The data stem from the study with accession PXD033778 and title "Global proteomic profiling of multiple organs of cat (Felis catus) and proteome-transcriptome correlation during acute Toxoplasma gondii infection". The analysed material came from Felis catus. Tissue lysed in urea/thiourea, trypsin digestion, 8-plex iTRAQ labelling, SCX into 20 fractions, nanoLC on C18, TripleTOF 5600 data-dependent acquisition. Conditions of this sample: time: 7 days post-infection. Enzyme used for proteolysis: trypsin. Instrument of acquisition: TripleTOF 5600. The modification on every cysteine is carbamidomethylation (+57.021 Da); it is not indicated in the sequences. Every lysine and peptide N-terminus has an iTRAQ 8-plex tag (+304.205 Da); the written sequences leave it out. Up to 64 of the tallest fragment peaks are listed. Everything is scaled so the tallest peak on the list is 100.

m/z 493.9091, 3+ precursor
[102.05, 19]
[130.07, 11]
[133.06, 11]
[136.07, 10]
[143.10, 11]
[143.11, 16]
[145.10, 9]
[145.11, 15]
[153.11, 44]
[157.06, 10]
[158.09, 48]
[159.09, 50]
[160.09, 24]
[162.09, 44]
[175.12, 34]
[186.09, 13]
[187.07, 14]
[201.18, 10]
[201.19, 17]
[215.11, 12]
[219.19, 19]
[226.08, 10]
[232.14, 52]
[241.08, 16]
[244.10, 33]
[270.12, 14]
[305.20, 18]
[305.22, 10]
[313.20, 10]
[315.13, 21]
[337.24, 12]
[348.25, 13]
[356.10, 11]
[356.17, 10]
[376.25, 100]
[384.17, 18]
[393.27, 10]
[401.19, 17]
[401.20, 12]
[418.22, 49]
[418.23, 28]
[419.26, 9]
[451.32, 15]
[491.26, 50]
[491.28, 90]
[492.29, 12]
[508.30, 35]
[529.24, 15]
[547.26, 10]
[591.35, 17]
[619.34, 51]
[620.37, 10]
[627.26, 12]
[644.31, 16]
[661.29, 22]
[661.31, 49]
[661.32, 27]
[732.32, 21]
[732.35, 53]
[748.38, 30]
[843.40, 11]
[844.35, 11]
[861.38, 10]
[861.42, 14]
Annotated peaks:
175.12 y1+
232.14 y2+
418.22 y3+
547.26 y4+
661.31 y5+
732.35 y6+
861.38 y7+
376.25 b1+
491.28 b2+
619.34 b3+
748.38 b4+
401.19 y3-NH3+
844.35 y7-NH3+
348.25 a1+
591.35 a3+
186.09 internal AN
244.10 internal DQ
315.13 internal EAN
102.05 Imm-E
159.09 Imm-W
Shortlist:
#1 ADQEANEWGR	0.99
Chemical formula: C55[13C]7H94N19[15N]O22
Calculated monoisotopic mass: 1478.7057 Da
Intensity explained: 48%
Source protein: Serum amyloid A protein (SAA, Q1T772)
Protein positions: 103-112
Neutral mass: 1478.705 Da
Order not shown by the fragments: none